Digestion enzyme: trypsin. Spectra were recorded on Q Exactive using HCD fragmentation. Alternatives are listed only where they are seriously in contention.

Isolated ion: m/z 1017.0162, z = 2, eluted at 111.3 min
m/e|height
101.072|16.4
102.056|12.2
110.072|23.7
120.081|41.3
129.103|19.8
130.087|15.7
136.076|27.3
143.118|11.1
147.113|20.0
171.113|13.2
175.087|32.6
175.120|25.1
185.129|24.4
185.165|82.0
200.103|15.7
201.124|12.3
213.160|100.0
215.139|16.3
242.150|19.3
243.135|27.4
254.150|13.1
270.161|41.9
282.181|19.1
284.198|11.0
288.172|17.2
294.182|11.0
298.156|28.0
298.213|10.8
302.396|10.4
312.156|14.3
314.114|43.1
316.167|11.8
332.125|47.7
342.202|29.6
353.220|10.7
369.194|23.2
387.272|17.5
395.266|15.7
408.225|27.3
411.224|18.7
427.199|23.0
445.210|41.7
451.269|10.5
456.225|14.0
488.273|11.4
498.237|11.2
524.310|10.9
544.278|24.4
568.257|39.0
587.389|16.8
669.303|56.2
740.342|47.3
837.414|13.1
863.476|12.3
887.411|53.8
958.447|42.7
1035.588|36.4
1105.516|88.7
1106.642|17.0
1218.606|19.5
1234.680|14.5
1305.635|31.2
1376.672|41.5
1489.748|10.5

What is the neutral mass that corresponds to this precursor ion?
2032.018 Da [(m/z − 1.00728) × 2].

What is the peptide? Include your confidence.
VLEW(ox)IASIFAFATC(cam)GGFK (0.90)

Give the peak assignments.
102.056 (immonium E), 120.081 (immonium F), 129.103 (y1-H2O), 130.087 (y1-NH3), 147.113 (y1), 185.129 (int IA), 185.165 (a2), 201.124 (int SI), 213.160 (b2), 215.139 (int LE-CO), 243.135 (int LE), 288.172 (int W(ox)I-CO), 294.182 (y2), 314.114 (int EW(ox)-H2O), 316.167 (int W(ox)I), 332.125 (int EW(ox)), 342.202 (b3), 408.225 (y4), 427.199 (int LEW(ox)-H2O), 445.210 (int LEW(ox)), 544.278 (b4), 568.257 (y5), 669.303 (y6), 740.342 (y7), 837.414 (y15-H2O²⁺), 887.411 (y8), 958.447 (y9), 1105.516 (y10), 1218.606 (y11), 1305.635 (y12), 1376.672 (y13), 1489.748 (y14)